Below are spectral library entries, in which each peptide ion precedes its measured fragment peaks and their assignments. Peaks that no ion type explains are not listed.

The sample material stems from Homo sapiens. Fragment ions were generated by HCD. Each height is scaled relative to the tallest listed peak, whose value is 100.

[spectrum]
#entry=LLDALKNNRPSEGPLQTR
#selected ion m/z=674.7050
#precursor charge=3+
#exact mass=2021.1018
MZ | Abundance | annotation
158.092 | 3 | y1-NH3
175.119 | 20 | y1
199.180 | 37 | a2
201.123 | 4 | int(LD-CO)
227.175 | 14 | b2
229.117 | 4 | int(LD)
242.186 | 4 | int(LK)
300.154 | 13 | int(LDA)
342.201 | 22 | b3
385.244 | 3 | a4
413.236 | 9 | b4
560.975 | 8 | y15+++
570.807 | 3 | y10++
599.315 | 16 | y16+++
627.828 | 9 | y11++
637.009 | 18 | y17+++
671.379 | 12 | y6
684.850 | 37 | y12++
748.898 | 58 | y13++
805.441 | 24 | y14++
805.940 | 31 | y14++ 13C
840.959 | 39 | y15++
889.461 | 3 | y16-H2O++
889.957 | 11 | y16-NH3++
898.472 | 100 | y16++
955.009 | 10 | y17++
984.510 | 15 | y9
1351.658 | 3 | y12-NH3
Certainty: 0.99

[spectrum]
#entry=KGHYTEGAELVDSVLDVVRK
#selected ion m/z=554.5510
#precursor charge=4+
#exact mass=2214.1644
MZ | Abundance | annotation
110.073 | 7 | imm(H)
129.067 | 12 | int(GA)
129.104 | 7 | y1-H2O
130.088 | 18 | y1-NH3
136.077 | 47 | imm(Y)
147.114 | 13 | y1
258.111 | 12 | int(EGA)
284.126 | 14 | int(VDS-H2O)
302.138 | 7 | int(VDS)
365.238 | 19 | y6++
402.286 | 19 | y3
422.703 | 22 | b8++
486.250 | 14 | b4
487.225 | 38 | b9++
501.357 | 36 | y4
515.804 | 38 | y9++
543.769 | 50 | b10++
565.340 | 35 | y10++
593.303 | 16 | b11++
616.384 | 100 | y5
621.881 | 24 | y11++
650.815 | 23 | b12++
685.333 | 13 | b13-H2O++
685.828 | 15 | b13-NH3++
686.402 | 17 | y12++
694.335 | 6 | b13++
729.469 | 78 | y6
750.430 | 15 | y14++
773.365 | 7 | b7
828.540 | 15 | y7
844.402 | 15 | b8
915.569 | 20 | y8
973.449 | 43 | b9
1030.598 | 39 | y9
1086.524 | 28 | b10
1129.665 | 7 | y10
Certainty: 0.99

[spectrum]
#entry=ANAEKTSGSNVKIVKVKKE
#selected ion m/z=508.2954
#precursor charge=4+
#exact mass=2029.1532
MZ | Abundance | annotation
158.093 | 8 | a2
169.061 | 37 | b2-NH3
173.092 | 8 | int(AE-CO)
186.088 | 63 | b2
201.088 | 7 | int(AE)
228.170 | 12 | int(VK)
257.197 | 8 | int(KK)
276.156 | 36 | y2
371.678 | 6 | b8-NH3++
404.254 | 12 | y3
503.320 | 14 | y4
504.038 | 35 | p-NH3++++
504.287 | 38 | p-NH3++++ 13C
506.308 | 16 | y14+++
549.004 | 12 | y15+++
615.701 | 59 | y17+++
616.032 | 100 | y17+++ 13C
631.411 | 24 | y5
653.714 | 45 | y18+++
664.919 | 33 | y12++
708.432 | 36 | y13++
730.490 | 26 | y6
758.959 | 92 | y14++
843.579 | 16 | y7
887.520 | 8 | y16++
Certainty: 0.99

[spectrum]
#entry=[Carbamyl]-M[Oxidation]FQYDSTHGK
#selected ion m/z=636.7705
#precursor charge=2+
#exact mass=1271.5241
MZ | Abundance | annotation
120.082 | 5 | imm(F)
129.103 | 7 | y1-H2O
147.113 | 4 | y1
163.054 | 6 | a1
186.124 | 4 | y2-H2O
187.107 | 4 | y2-NH3
191.048 | 67 | b1
195.088 | 4 | int(HG)
204.134 | 16 | y2
274.117 | 5 | b2-CH4SO
338.117 | 44 | b2
341.191 | 25 | y3
449.151 | 19 | b3-NH3
459.702 | 6 | y8-NH3++
529.272 | 36 | y5
628.259 | 8 | p-NH3++
644.301 | 44 | y6
789.344 | 14 | y7-H2O
807.362 | 100 | y7
918.395 | 29 | y8-NH3
935.420 | 19 | y8
1082.486 | 57 | y9
Certainty: 0.99

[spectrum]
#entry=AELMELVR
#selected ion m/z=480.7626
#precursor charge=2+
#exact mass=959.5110
MZ | Abundance | annotation
158.092 | 2 | y1-NH3
173.092 | 58 | a2
175.119 | 19 | y1
201.087 | 67 | b2
213.159 | 1 | int(LV)
215.139 | 4 | int(EL-CO)
217.137 | 13 | int(LM-CO)
225.124 | 1 | int(EL-H2O)
233.095 | 1 | int(ME-CO)
243.134 | 4 | int(EL)
245.132 | 5 | int(LM)
257.160 | 5 | y2-NH3
261.090 | 6 | int(ME)
274.187 | 7 | y2
286.176 | 2 | a3
296.161 | 1 | b3-H2O
314.171 | 14 | b3
324.180 | 3 | y5++
356.162 | 3 | int(ELM-H2O)
370.244 | 3 | y3-NH3
374.174 | 9 | int(ELM)
387.271 | 23 | y3
473.243 | 1 | int(MELV)
487.256 | 2 | int(LMEL)
498.303 | 4 | y4-H2O
499.292 | 2 | y4-NH3
516.314 | 58 | y4
647.354 | 84 | y5
743.404 | 2 | y6-NH3
760.437 | 100 | y6
871.470 | 5 | y7-H2O
889.477 | 4 | y7
Certainty: 0.99